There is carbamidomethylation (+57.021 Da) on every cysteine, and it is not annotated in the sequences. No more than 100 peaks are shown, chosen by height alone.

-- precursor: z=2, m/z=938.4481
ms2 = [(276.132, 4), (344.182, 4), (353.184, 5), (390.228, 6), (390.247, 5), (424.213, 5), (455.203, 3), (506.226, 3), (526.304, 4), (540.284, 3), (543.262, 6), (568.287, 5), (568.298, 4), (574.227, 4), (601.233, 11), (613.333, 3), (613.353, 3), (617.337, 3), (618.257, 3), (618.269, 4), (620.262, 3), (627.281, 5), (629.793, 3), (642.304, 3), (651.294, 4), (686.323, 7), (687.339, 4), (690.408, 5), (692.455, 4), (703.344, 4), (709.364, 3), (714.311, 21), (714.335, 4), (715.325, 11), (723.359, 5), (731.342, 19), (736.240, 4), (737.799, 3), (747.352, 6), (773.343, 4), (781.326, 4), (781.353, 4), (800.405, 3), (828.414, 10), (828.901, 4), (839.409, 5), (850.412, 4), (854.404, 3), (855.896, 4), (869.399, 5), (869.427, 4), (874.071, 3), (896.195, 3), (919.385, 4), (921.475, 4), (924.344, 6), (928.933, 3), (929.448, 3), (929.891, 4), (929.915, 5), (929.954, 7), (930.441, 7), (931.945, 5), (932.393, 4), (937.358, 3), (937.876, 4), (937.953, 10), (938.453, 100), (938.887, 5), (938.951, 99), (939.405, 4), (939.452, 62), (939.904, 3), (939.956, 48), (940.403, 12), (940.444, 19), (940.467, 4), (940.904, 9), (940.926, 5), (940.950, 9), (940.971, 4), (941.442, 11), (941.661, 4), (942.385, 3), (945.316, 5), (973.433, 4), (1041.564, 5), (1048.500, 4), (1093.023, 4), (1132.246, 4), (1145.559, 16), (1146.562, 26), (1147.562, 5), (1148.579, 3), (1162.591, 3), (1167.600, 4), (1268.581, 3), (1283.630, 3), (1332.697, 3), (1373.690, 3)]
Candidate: YGPWNLPQSGYSHLTR
Chance of being right: 85%
Other candidates: none close
Formula: C86H122N24O24 | Precursor error: -13.2 ppm | Backbone bonds with an ion: 5 of 15 | Specificity: one end was not made by the enzyme
Identified fragments: 526.304 y4, 613.333 y5, 1048.500 y9, 1145.559 y10, 618.269 b5, 731.342 b6, 828.414 b7, 601.233 b5-NH3, 714.335 b6-NH3, 800.405 a7, 929.448 precursor-H2O++, 929.954 precursor-NH3++, 938.453 precursor++, 938.951 precursor++ isotope, 939.452 precursor++ 2nd isotope, 939.956 precursor++ 3rd isotope

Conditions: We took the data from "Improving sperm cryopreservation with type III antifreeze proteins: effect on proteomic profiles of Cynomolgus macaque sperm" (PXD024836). Conditions of this sample: organism: Macaca fascicularis; material: sperm. The peptides result from digestion with trypsin. The mass spectrometer was timsTOF Pro.